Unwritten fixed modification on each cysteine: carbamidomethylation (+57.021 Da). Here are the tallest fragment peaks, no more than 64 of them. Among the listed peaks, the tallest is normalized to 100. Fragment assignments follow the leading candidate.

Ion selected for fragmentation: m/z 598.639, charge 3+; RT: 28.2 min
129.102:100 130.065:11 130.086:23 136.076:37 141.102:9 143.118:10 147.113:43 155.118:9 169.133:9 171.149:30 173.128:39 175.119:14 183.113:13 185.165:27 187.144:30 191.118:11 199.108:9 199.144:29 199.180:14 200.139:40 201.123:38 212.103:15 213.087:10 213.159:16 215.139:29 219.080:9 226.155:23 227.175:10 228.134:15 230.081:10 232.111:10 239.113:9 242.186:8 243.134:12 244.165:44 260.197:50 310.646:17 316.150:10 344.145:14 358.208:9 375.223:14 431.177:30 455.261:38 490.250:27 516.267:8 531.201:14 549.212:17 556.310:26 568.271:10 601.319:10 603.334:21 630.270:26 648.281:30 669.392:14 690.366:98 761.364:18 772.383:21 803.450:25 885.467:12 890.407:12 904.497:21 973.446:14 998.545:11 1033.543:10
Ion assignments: y1 +K = 147.113; y2 +I = 260.197; y3 +D = 375.223; y4 +D = 490.250; y5 +I = 603.334; y6 +S = 690.366; y7 +L = 803.450; y8 +T = 904.497; y9 +E = 1033.543; b4 = 549.212; b5 +V = 648.281; b6 +I = 761.364; b7 +E = 890.407; y1-H2O = 129.102; y1-NH3 = 130.086; y2-H2O = 242.186; b4-H2O = 531.201; b5-H2O = 630.270; b8-H2O = 973.446; int SID = 316.150; int IDD = 344.145; int SIDD = 431.177; immonium Y = 136.076
Peptide: YM[+15.9949]HTVIETLSIDDIK (prob. 99%)
Chemical formula: C79H128N18O27S; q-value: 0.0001; Organism: Acetivibrio thermocellus; Neutral mass: 1792.895 Da

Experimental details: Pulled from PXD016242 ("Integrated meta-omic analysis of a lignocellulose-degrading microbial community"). Sample conditions: organism: SEM1b microbial consortium (Ruminiclostridium thermocellum, Coprothermobacter proteolyticus, Methanothermobacter thermautotrophicus and others); material: cells from culture; medium: spruce cellulose medium; time: 13 h. The protease here was trypsin. The instrument was Q Exactive, and the fragmentation method was HCD.